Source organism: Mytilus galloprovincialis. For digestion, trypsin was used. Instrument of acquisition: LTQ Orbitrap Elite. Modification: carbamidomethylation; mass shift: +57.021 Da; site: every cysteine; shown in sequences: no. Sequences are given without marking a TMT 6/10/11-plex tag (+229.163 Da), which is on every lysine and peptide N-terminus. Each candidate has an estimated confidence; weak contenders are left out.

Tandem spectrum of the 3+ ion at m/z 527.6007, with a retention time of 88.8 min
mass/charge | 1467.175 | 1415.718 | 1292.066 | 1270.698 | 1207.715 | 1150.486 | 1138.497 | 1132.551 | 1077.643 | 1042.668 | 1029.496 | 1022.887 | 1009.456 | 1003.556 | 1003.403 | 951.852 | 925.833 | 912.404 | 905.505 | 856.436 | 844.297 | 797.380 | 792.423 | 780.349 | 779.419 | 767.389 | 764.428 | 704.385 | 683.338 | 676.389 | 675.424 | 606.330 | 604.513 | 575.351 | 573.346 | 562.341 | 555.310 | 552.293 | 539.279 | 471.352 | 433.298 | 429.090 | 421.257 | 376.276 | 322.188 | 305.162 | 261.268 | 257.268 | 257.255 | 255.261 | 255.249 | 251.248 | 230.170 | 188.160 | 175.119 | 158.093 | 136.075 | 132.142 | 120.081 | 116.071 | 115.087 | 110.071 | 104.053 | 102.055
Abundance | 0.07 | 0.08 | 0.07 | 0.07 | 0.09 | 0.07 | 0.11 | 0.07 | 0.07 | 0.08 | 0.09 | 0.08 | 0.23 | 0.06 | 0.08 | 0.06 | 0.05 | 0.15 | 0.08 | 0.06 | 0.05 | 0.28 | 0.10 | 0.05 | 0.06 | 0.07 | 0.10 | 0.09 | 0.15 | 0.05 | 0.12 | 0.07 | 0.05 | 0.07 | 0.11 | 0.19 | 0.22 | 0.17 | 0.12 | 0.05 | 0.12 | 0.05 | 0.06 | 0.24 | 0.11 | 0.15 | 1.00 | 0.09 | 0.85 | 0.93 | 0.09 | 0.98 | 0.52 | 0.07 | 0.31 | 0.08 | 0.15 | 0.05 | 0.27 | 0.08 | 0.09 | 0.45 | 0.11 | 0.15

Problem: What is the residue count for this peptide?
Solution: It has 11 residues.

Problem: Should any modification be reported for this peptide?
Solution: No reportable modification.

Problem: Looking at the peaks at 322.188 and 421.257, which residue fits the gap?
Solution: They sit 99.069 apart, and that matches valine (V) (residue mass 99.068).

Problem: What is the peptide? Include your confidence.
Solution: GREPDNMMVFR, probability 0.99

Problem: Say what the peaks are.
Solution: y1+ at 175.12; y2+ at 322.19; y3+ at 421.26; y4+ at 552.29; y5+ at 683.34; y6+ at 797.38; y7+ at 912.40; y8+ at 1009.46; y9+ at 1138.50; b7+ at 1029.50; y1-NH3+ at 158.09; y2-NH3+ at 305.16; y6-NH3+ at 780.35; b3-NH3+ at 555.31; b5-NH3+ at 767.39; imm. E at 102.06; imm. M at 104.05; imm. F at 120.08; whole tag at 230.17

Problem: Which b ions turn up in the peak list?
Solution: b7.

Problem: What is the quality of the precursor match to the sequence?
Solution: Theoretical m/z = 527.6007, thus error = 0.0 ppm.